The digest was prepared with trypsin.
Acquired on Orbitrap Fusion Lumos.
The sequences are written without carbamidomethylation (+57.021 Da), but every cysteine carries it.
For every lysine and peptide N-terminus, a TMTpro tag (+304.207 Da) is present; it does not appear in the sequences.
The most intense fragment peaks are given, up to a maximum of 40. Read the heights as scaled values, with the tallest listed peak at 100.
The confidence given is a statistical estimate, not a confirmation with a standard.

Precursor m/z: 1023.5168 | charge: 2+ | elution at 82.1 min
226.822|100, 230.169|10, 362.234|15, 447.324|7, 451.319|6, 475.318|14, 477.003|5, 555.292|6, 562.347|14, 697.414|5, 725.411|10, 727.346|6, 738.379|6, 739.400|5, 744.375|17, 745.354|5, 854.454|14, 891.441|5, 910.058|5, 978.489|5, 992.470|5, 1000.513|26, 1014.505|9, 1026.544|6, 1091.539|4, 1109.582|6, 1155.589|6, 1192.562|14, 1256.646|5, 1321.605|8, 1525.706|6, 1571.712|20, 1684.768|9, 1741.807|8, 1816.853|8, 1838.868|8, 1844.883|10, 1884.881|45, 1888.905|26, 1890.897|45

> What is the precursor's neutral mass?
2045.019 Da. Working: subtract the proton mass 1.00728 from the m/z, then multiply by 2.

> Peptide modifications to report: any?
Yes, it has formylation on T8.

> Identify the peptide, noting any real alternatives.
{"GISYETAT[+27.9949]FPWAASGR": "85%"}

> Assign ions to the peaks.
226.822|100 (unknown), 230.169|10 (unknown), 362.234|15 (b1), 447.324|7 (a2), 451.319|6 (unknown), 475.318|14 (b2), 477.003|5 (unknown), 555.292|6 (unknown), 562.347|14 (b3), 697.414|5 (a4), 725.411|10 (b4), 727.346|6 (y7-NH3), 738.379|6 (unknown), 739.400|5 (unknown), 744.375|17 (y7), 745.354|5 (unknown), 854.454|14 (b5), 891.441|5 (y8), 910.058|5 (unknown), 978.489|5 (unknown), 992.470|5 (unknown), 1000.513|26 (unknown), 1014.505|9 (precursor-H2O^2+), 1026.544|6 (b7), 1091.539|4 (y10), 1109.582|6 (unknown), 1155.589|6 (b8), 1192.562|14 (y11), 1256.646|5 (unknown), 1321.605|8 (y12), 1525.706|6 (unknown), 1571.712|20 (y14), 1684.768|9 (y15), 1741.807|8 (unknown), 1816.853|8 (unknown), 1838.868|8 (unknown), 1844.883|10 (unknown), 1884.881|45 (unknown), 1888.905|26 (unknown), 1890.897|45 (unknown)

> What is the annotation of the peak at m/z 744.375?
The ion y7 gives the peak at m/z 744.375; it corresponds to the last 7 residues (PWAASGR), charge 1+.

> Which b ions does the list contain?
b1, b2, b3, b4, b5, b7 and b8.

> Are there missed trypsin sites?
Zero missed sites.